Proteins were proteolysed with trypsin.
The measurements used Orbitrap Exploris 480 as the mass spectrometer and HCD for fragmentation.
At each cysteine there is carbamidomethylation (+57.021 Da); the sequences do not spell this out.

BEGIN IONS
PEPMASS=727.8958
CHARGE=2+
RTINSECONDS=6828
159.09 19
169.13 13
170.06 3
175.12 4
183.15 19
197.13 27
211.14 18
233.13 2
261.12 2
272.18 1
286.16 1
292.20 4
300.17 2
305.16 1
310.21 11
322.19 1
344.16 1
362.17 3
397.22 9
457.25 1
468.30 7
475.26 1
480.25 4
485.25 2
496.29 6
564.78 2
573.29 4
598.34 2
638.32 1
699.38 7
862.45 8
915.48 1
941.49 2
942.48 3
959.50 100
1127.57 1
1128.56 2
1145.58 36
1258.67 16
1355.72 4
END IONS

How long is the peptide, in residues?
11 residues in total.

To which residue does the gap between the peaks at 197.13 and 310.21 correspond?
Taking the difference yields 113.08, in agreement with leucine or isoleucine (L/I), residue mass 113.08.

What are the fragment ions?
175.12 y(1); 322.19 y(2); 485.25 y(3); 598.34 y(4); 699.38 y(5); 862.45 y(6); 959.50 y(7); 480.25 y(7)++; 1145.58 y(8); 573.29 y(8)++; 1258.67 y(9); 1355.72 y(10); 197.13 b(2); 310.21 b(3); 496.29 b(4); 305.16 y(2)-NH3; 941.49 y(7)-H2O; 942.48 y(7)-NH3; 1127.57 y(8)-H2O; 1128.56 y(8)-NH3; 564.78 y(8)-NH3++; 292.20 b(3)-H2O; 169.13 a(2); 468.30 a(4); 183.15 internal-PI-CO; 211.14 internal-PI; 233.13 internal-PY-CO; 261.12 internal-PY; 272.18 internal-IW-CO; 300.17 internal-IW; 344.16 internal-PYT-H2O; 362.17 internal-PYT; 397.22 internal-PIW; 475.26 internal-PYTL; 638.32 internal-PYTLY; 159.09 imm(W)

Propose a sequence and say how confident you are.
VPIWPYTLYFR [0.99]

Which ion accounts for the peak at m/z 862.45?
m/z 862.45 corresponds to y(6), i.e. the last 6 residues (YTLYFR), charge 1+.